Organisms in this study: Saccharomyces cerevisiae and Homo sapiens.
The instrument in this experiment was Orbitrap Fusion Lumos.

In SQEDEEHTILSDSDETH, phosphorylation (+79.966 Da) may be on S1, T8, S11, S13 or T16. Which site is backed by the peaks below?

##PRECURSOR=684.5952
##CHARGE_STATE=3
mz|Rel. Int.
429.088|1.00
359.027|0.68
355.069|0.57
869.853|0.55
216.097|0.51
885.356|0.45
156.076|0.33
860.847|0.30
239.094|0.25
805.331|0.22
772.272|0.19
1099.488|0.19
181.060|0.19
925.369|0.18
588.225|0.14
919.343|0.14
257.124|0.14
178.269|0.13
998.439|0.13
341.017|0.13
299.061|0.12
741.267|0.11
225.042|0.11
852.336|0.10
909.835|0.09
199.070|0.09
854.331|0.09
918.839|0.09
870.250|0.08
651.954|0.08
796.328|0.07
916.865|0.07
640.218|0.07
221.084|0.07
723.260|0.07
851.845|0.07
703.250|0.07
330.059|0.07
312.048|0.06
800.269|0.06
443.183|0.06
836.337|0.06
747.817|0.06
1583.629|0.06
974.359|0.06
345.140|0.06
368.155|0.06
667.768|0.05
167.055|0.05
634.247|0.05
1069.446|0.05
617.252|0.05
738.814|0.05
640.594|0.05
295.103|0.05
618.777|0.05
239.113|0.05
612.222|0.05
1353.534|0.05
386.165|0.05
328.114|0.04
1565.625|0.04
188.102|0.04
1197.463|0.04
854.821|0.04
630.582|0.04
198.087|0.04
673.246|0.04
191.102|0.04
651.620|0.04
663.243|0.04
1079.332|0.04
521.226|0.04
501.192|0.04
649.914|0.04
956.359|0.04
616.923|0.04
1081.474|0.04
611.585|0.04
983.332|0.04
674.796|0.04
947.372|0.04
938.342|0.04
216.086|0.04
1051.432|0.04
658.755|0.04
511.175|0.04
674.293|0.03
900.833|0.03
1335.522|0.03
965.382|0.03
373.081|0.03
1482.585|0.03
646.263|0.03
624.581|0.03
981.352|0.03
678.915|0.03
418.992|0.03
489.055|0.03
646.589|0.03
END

The evidence from y5 at 588.225 and y6 at 703.250 fits S11 and not S13. What is seen for y7 at 870.250, b8 at 956.359 and b9 at 1069.446 fits S11 and does not fit T8. S11, not T16, is consistent with y2 at 257.124, y5 at 588.225 and y6 at 703.250. S11 is the modified position, so the peptide reads SQEDEEHTILS(ph)DSDETH.

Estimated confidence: 99%
Assigned peaks: y15-H3PO4 2+ = 869.853, b2 = 216.097, y8-H3PO4 = 885.356, y1 = 156.076, y14-H3PO4 2+ = 805.331, y7-H3PO4 = 772.272, y10-H3PO4 = 1099.488, y5 = 588.225, y15 2+ isotope = 919.343, y2 = 257.124, y9-H3PO4 = 998.439, y15-H2O 2+ = 909.835, b2-NH3 = 199.070, y15 2+ = 918.839, y7 = 870.250, y6 = 703.250, y8-H3PO4 2+ = 443.183, y13-H3PO4 2+ = 747.817, y16-NH3 2+ = 974.359, b3 = 345.140, y3-H2O = 368.155, y11 2+ = 667.768, b9 = 1069.446, y11-H3PO4 2+ = 618.777, y2-H2O = 239.113, y3 = 386.165, b3-NH3 = 328.114, a2 = 188.102, y10 = 1197.463, b2-H2O = 198.087, y4 = 501.192, b8 = 956.359, y8 = 983.332, b8-H2O = 938.342, b9-H2O = 1051.432, y11-H2O 2+ = 658.755, int. DEEH = 511.175, parent-NH3 3+ = 678.915